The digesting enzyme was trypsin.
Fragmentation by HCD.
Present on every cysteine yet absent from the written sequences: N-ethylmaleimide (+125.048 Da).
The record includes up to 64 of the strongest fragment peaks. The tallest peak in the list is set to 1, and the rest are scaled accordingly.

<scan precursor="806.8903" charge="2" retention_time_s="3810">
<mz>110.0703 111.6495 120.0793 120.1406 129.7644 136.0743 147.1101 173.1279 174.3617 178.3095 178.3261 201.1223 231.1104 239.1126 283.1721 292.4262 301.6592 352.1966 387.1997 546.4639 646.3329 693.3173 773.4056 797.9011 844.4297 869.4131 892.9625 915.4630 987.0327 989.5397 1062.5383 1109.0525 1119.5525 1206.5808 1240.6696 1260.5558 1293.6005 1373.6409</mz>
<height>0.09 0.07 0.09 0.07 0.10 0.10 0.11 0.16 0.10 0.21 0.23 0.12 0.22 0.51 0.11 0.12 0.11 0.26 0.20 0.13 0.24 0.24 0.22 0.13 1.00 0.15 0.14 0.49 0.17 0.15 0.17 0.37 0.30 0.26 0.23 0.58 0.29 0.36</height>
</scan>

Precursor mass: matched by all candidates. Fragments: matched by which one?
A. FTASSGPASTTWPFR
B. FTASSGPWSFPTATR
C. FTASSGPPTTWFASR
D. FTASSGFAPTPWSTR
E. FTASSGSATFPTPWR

D, FTASSGFAPTPWSTR.

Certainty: 0.99
Assigned peaks: 120.0793 (Imm-F), 231.1104 (b2-H2O), 646.3329 (y5), 844.4297 (y7), 915.4630 (y8), 1062.5383 (y9), 1119.5525 (y10), 1206.5808 (y11), 1293.6005 (y12)